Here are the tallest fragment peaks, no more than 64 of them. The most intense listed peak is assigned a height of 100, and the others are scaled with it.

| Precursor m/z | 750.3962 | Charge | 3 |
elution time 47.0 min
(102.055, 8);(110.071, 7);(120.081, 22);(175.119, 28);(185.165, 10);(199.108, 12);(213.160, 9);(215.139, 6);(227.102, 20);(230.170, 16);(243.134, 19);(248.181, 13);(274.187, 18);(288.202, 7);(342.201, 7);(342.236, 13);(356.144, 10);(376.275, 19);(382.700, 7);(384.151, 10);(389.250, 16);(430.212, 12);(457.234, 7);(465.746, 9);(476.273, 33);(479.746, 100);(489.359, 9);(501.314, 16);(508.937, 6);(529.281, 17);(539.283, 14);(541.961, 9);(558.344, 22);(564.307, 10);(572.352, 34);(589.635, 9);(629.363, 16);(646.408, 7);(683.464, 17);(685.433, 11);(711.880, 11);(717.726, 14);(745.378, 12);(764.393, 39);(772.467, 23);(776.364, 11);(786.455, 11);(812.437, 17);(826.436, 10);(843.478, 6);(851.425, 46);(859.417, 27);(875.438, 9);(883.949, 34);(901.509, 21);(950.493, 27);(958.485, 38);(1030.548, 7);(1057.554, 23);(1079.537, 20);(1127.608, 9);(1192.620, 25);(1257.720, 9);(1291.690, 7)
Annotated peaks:
851.425: y7
764.393: y6
958.485: b7
476.273: b2
175.119: y1
859.417: b6
950.493: y8
1192.620: y10
1057.554: b8
1079.537: y9
389.250: y3
230.170: whole tag
745.378: b5
384.151: int(PGDN)
102.055: imm. E
382.700: y6(2+)
342.201: int(VIE)
1291.690: y11
What it could be: {"[+229.1629]-VM[+15.9949]PGDNVVIEVSPYDLTR": 0.99}
Modifications: a TMT 6/10/11-plex tag on the N-terminus and oxidation on M2 | Elemental formula: C96[13C]4H162N23[15N]O32S | Calculated mass: 2248.1612 Da | Error: +2.5 ppm | Intensity explained: 36% | Backbone bonds with an ion: 11 of 17 | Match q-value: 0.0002 | Taxon: Oceanidesulfovibrio marinus | Neutral mass: 2248.167 Da | Order taken from the database: V1-M2, P3-D5, P13-D15, L16-T17

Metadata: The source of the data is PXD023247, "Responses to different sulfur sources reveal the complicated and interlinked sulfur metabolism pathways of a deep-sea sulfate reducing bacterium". Sample species: Oceanidesulfovibrio marinus. The enzyme used for digestion was trypsin. Mass spectrometer Q Exactive Plus, fragmentation HCD.